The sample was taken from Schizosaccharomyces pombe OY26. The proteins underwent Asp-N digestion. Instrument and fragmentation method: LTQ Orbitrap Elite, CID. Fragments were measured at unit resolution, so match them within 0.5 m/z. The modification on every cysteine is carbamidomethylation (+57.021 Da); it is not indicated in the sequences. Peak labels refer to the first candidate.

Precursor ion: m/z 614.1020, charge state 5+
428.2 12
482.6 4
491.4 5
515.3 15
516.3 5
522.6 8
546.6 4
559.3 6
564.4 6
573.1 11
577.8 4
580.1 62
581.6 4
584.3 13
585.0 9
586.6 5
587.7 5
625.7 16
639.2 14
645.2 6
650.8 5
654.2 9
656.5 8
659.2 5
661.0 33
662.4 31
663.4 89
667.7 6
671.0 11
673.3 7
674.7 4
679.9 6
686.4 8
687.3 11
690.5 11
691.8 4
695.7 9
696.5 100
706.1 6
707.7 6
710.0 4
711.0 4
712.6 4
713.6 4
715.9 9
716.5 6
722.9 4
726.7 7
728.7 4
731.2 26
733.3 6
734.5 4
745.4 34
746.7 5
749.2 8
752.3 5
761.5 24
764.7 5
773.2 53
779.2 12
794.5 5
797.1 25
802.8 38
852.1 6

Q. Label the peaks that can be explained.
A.
428.2	y4
515.3	y5
662.4	y6
733.3	y7
745.4	b6
663.4	b17+++
802.8	b21+++
516.3	y5 isotope
734.5	y7 isotope

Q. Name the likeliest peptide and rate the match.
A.
#1 DCNKINVHPRHPYAGNLVFTAFSGSHQ (0.99)